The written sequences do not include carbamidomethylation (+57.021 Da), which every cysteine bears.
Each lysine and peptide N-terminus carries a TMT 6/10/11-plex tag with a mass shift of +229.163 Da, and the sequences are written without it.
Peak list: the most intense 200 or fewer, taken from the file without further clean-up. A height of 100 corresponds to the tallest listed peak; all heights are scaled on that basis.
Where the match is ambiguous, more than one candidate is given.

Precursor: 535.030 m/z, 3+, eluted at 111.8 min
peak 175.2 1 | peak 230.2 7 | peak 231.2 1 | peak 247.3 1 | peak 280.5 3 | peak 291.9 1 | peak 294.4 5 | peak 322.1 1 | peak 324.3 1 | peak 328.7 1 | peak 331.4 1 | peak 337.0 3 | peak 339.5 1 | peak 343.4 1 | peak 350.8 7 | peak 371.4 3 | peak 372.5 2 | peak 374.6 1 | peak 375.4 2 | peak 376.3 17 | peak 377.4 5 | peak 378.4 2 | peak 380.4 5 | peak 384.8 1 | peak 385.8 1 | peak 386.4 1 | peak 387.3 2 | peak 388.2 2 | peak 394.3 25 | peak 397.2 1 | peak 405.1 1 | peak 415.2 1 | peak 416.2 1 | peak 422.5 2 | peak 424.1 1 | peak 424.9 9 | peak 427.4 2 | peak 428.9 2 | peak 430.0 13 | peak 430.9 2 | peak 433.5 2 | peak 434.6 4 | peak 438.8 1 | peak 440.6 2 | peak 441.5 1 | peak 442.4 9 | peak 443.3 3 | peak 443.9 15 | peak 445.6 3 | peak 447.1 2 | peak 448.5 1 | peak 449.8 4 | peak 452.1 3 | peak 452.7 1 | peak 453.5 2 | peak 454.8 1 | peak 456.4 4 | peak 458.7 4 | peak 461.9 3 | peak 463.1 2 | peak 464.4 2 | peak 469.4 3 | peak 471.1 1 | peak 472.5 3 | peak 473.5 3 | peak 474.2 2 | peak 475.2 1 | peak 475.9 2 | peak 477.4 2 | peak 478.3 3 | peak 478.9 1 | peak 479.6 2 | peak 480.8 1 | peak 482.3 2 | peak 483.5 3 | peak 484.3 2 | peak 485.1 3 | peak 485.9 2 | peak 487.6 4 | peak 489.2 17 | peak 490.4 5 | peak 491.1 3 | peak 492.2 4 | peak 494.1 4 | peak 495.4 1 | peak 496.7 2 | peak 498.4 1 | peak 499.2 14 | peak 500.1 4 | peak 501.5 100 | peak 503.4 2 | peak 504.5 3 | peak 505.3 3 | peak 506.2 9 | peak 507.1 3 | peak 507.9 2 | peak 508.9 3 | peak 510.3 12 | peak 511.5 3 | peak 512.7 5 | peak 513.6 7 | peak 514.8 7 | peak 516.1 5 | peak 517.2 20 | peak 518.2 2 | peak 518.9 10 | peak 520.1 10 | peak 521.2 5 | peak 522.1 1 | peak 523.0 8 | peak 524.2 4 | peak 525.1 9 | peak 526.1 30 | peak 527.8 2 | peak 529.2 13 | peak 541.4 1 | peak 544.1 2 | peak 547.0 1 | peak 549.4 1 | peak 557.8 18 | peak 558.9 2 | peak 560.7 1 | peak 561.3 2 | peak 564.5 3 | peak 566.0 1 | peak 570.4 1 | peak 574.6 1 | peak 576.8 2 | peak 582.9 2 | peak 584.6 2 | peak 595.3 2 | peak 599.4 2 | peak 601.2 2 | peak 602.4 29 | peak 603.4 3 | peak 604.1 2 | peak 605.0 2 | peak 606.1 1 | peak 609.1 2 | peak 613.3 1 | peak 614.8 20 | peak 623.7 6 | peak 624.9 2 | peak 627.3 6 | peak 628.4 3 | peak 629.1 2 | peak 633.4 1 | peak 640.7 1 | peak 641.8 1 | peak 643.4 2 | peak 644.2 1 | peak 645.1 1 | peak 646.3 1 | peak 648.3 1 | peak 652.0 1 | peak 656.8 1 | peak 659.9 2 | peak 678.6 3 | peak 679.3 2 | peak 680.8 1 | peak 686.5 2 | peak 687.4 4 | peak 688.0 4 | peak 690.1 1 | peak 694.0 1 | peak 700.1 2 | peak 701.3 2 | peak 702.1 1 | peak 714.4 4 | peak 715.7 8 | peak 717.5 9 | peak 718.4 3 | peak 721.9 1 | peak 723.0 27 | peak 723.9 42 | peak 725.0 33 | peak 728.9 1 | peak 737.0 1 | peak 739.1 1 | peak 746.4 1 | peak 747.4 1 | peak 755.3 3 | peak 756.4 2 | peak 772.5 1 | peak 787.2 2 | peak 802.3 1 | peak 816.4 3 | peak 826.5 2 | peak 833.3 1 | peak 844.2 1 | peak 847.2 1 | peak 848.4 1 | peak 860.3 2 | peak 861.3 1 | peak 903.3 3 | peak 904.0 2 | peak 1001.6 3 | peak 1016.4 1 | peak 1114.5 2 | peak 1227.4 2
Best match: KLSVDLIK (confidence 0.99)
PTMs: only the fixed ones; Molecular formula: C66[13C]12H138N13[15N]3O18; Matched intensity: 31%; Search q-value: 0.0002; Precursor neutral mass: 1602.068 Da
Annotated peaks:
376.3 → y1
489.2 → y2
602.4 → y3
717.5 → y4
816.4 → y5
508.9 → y7²⁺
394.3 → b3²⁺
443.9 → b4²⁺
1001.6 → b5
501.5 → b5²⁺
557.8 → b6²⁺
614.8 → b7²⁺
529.2 → precursor-H2O³⁺
377.4 → y1+i
603.4 → y3+i
718.4 → y4+i

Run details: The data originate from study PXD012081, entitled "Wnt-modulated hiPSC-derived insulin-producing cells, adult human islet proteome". Sample from Homo sapiens. Experimental condition: run type: fraction series; material: hiPSC-derived pancreatic endocrine cells and adult pancreatic islets (mixed in TMT pool); extract: basic pH reversed-phase peptide fraction. The peptides result from digestion with trypsin. The spectra come from Orbitrap Fusion, and fragmentation was by CID. Fragments were measured at unit resolution, so match them within 0.5 m/z.